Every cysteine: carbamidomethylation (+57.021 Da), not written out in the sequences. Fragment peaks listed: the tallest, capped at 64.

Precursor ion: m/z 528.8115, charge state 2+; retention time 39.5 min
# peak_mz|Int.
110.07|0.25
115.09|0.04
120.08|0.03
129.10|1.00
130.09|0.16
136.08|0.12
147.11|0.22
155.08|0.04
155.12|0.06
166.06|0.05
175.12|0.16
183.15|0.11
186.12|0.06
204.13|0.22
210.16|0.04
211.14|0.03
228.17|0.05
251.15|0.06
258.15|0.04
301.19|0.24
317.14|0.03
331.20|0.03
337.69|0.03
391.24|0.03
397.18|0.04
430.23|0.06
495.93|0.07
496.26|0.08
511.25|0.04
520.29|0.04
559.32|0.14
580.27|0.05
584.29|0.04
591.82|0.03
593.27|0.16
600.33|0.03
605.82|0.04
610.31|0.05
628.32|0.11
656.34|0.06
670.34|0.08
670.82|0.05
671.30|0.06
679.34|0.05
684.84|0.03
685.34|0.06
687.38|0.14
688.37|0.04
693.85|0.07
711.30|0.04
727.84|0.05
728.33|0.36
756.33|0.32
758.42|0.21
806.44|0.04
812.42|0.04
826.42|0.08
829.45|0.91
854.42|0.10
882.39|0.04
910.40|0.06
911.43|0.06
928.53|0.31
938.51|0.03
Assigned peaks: y1 +R = 175.12, y5 = 559.32, y6 +Q = 687.38, y7 +A = 758.42, y8 +A = 829.45, y9 +V = 928.53, b2 +KV = 228.17, y8-NH3 = 812.42, b2-H2O = 210.16, b2-NH3 = 211.14, prec-NH3++ = 520.29
Call: KVAAQGEVVR 99%
Modifications: none; Matched intensity: 28%; Bonds covered: 6 of 9; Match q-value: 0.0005; From protein: Bifunctional glutamate/proline--tRNA ligase (Eprs1, Q8CGC7); Location: 829-838; Taxon: Mus musculus; Measured neutral mass: 1055.608 Da; Residues whose order the peaks leave open: G6-V9

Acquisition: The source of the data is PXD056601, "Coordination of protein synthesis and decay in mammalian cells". Organism: Mus musculus. Digestion: trypsin. Data were collected with HCD fragmentation on Orbitrap Exploris 480.